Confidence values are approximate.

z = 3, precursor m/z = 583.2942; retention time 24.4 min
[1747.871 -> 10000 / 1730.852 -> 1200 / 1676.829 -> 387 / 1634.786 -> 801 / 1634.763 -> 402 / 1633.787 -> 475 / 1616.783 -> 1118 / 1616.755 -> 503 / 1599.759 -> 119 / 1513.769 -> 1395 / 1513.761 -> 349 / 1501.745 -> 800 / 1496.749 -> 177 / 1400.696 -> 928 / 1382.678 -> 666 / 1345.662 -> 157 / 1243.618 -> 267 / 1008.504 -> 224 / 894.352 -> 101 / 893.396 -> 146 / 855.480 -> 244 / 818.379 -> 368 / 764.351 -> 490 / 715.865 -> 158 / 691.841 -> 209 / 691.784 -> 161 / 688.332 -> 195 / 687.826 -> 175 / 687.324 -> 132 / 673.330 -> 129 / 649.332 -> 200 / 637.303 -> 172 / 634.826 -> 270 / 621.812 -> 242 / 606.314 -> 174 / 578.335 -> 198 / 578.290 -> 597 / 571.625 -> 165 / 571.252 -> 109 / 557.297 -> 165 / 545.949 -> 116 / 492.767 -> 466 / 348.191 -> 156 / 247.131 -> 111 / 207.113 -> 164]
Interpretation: AYLKKNHEEEMKDL
ID confidence: 99%
Modified residues: none | Precursor mass error: -0.2 ppm | Backbone bonds with an ion: 10 of 13 | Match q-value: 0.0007 | Organism: Homo sapiens | Measured neutral mass: 1746.861 Da | Residues the ladder does not order: K4-H7
Peak assignments: 247.131 -> y(2) +DL, 764.351 -> y(6), 893.396 -> y(7) +E, 1400.696 -> y(11), 1513.769 -> y(12) +L, 1676.829 -> y(13) +Y, 348.191 -> b(3) +AYL, 855.480 -> b(7), 492.767 -> b(8)++ +E, 557.297 -> b(9)++ +E, 621.812 -> b(10)++ +E, 687.324 -> b(11)++ +M, 1501.745 -> b(12) +K, 1616.783 -> b(13) +D, 1382.678 -> y(11)-H2O, 691.841 -> y(11)-H2O++, 1496.749 -> y(12)-NH3, 1599.759 -> b(13)-NH3, 207.113 -> a(2), 1747.871 -> precursor, 687.826 -> b(11)++ iso1, 688.332 -> b(11)++ iso2

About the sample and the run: The specimen is from Arabidopsis thaliana. The study maps in vitro phosphorylation sites of the Arabidopsis phosphatase BSU1 (Kelch domain, phosphatase domain and full-length protein) expressed in baculovirus-infected insect cells. The proteins were analysed alone (control) or after incubation with the GSK3 kinase BIN2 expressed in E. coli, with ATP and MgCl2. The protein sample was treated with chymotrypsin for digestion.